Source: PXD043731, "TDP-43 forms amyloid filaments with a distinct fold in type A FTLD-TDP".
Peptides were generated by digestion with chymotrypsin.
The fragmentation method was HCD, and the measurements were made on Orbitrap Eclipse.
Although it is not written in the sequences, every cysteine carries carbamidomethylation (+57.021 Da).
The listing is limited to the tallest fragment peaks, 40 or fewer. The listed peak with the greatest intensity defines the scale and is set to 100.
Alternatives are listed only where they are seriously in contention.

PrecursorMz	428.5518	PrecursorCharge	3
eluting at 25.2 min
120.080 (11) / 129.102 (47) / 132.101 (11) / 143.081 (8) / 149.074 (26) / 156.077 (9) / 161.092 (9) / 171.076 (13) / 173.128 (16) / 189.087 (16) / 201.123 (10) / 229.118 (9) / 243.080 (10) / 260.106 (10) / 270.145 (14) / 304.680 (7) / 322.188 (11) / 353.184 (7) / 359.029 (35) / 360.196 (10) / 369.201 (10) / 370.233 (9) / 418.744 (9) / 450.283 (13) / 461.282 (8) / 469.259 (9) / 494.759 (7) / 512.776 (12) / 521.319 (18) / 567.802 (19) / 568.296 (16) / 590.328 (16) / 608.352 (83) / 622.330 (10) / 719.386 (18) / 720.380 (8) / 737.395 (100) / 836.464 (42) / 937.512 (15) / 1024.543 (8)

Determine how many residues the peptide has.
It has 11 residues.

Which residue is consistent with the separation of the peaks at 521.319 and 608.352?
The interval measures 87.033 and matches serine (S), residue mass 87.032.

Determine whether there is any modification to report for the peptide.
No modification to report.

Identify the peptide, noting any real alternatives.
MQSTVESAKRF
Confidence in the match: confident, 99%
Close rivals: none

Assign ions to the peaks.
737.395 y6, 608.352 y5, 836.464 y7, 567.802 y10-H2O^2+, 719.386 y6-H2O, 521.319 y4, 189.087 internal ST, 173.128 internal TV-CO, 568.296 y10-NH3^2+, 937.512 y8, 450.283 y3, 171.076 internal ST-H2O, 512.776 y9^2+, 120.080 imm F, 322.188 y2, 360.196 y6-H2O^2+, 243.080 b2-NH3, 201.123 internal TV, 369.201 y6^2+, 260.106 b2, 161.092 internal ST-CO, 469.259 y8^2+, 229.118 internal VE, 1024.543 y9, 304.680 y5^2+